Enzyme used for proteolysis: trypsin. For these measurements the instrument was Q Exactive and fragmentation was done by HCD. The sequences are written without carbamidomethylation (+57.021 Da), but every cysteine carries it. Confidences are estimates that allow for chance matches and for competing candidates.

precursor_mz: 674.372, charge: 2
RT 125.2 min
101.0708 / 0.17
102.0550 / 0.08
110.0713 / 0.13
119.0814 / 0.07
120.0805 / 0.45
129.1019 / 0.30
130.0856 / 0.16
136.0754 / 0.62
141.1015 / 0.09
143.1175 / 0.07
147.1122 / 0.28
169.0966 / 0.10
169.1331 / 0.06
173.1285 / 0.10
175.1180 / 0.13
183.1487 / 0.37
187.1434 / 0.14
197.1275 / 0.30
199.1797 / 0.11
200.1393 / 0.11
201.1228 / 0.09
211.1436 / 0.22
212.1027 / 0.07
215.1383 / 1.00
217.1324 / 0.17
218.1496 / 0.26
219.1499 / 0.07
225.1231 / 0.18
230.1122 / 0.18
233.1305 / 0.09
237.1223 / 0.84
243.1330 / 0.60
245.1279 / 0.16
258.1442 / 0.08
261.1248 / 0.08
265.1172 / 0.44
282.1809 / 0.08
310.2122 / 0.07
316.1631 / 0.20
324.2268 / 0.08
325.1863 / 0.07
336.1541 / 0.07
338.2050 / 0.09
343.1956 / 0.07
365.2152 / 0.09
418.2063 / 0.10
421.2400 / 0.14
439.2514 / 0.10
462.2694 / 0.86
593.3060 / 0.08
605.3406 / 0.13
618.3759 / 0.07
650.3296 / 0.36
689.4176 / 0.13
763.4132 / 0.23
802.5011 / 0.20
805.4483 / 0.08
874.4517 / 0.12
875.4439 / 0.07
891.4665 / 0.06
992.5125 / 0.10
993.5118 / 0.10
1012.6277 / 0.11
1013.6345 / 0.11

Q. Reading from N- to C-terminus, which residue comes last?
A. K = lysine.

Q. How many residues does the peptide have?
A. The peptide has 12 residues.

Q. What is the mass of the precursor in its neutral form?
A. The expression (m/z − 1.00728) × 2 evaluates to 1346.729 Da.

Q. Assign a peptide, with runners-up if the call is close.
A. {"ELLTQLGMPFAK": "99%"}

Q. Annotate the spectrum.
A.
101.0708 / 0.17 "imm Q"
102.0550 / 0.08 "a1"
110.0713 / 0.13 "n/a"
119.0814 / 0.07 "n/a"
120.0805 / 0.45 "imm F"
129.1019 / 0.30 "y1-H2O"
130.0856 / 0.16 "y1-NH3"
136.0754 / 0.62 "n/a"
141.1015 / 0.09 "n/a"
143.1175 / 0.07 "n/a"
147.1122 / 0.28 "y1"
169.0966 / 0.10 "n/a"
169.1331 / 0.06 "n/a"
173.1285 / 0.10 "n/a"
175.1180 / 0.13 "n/a"
183.1487 / 0.37 "n/a"
187.1434 / 0.14 "n/a"
197.1275 / 0.30 "n/a"
199.1797 / 0.11 "n/a"
200.1393 / 0.11 "y2-H2O"
201.1228 / 0.09 "y2-NH3"
211.1436 / 0.22 "n/a"
212.1027 / 0.07 "int. TQ-H2O"
215.1383 / 1.00 "a2"
217.1324 / 0.17 "int. PF-CO"
218.1496 / 0.26 "y2"
219.1499 / 0.07 "n/a"
225.1231 / 0.18 "b2-H2O"
230.1122 / 0.18 "int. TQ"
233.1305 / 0.09 "n/a"
237.1223 / 0.84 "n/a"
243.1330 / 0.60 "b2"
245.1279 / 0.16 "int. PF"
258.1442 / 0.08 "n/a"
261.1248 / 0.08 "n/a"
265.1172 / 0.44 "n/a"
282.1809 / 0.08 "n/a"
310.2122 / 0.07 "n/a"
316.1631 / 0.20 "int. PFA"
324.2268 / 0.08 "n/a"
325.1863 / 0.07 "int. LTQ-H2O"
336.1541 / 0.07 "n/a"
338.2050 / 0.09 "b3-H2O"
343.1956 / 0.07 "int. LTQ"
365.2152 / 0.09 "y3"
418.2063 / 0.10 "n/a"
421.2400 / 0.14 "n/a"
439.2514 / 0.10 "b4-H2O"
462.2694 / 0.86 "y4"
593.3060 / 0.08 "y5"
605.3406 / 0.13 "n/a"
618.3759 / 0.07 "n/a"
650.3296 / 0.36 "y6"
689.4176 / 0.13 "n/a"
763.4132 / 0.23 "y7"
802.5011 / 0.20 "n/a"
805.4483 / 0.08 "n/a"
874.4517 / 0.12 "y8-NH3"
875.4439 / 0.07 "n/a"
891.4665 / 0.06 "y8"
992.5125 / 0.10 "y9"
993.5118 / 0.10 "y9 13C"
1012.6277 / 0.11 "n/a"
1013.6345 / 0.11 "n/a"